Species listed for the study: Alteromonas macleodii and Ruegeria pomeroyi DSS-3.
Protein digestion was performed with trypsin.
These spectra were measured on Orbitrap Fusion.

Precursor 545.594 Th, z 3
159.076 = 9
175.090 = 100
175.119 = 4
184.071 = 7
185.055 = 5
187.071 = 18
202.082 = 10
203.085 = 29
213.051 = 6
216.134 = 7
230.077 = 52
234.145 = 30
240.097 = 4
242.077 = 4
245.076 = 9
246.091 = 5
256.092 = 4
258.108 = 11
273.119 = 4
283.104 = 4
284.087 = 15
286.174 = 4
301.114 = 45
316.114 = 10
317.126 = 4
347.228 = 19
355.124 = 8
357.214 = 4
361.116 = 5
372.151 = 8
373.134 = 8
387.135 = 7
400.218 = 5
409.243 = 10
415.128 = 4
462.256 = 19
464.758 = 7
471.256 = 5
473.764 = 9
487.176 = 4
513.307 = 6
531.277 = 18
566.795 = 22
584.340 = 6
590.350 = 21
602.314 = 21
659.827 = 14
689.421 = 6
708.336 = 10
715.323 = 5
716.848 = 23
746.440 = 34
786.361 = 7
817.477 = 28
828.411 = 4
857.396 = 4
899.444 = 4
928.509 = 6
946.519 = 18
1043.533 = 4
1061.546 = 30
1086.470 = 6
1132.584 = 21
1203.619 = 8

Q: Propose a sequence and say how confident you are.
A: AMNDAADEAGVKDISK 0.99

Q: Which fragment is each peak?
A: 175.090 a2 | 230.077 internal ND | 301.114 internal NDA | 746.440 y7 | 1061.546 y10 | 234.145 y2 | 203.085 b2 | 817.477 y8 | 716.848 y14²⁺ | 566.795 y11²⁺ | 602.314 y12²⁺ | 590.350 y5 | 1132.584 y11 | 347.228 y3 | 462.256 y4 | 187.071 internal DA | 531.277 y10²⁺ | 946.519 y9 | 659.827 y13²⁺ | 258.108 internal DAA | 409.243 y8²⁺ | 316.114 internal ADE | 708.336 y14-NH3²⁺ | 202.082 internal ND-CO | 245.076 internal DE | 159.076 internal DA-CO | 473.764 y9²⁺ | 1203.619 y12 | 372.151 internal NDAA | 373.134 internal DAAD | 464.758 y9-H2O²⁺ | 216.134 y2-H2O | 928.509 y9-H2O | 689.421 y6 | 400.218 internal GVKD | 246.091 internal MN | 361.116 internal MND | 1043.533 y10-H2O | 357.214 internal KDI | 415.128 b4-NH3 | 317.126 b3

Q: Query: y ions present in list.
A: y2, y3, y4, y5, y6, y7, y8, y9, y10, y11, y12, y13 and y14.

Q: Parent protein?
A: Sec-independent protein translocase protein TatB (tatB, Q5LQ14, Ruegeria pomeroyi), residues 49 to 64.

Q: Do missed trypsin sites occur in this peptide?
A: The enzyme failed to cut after K12, giving a count of 1.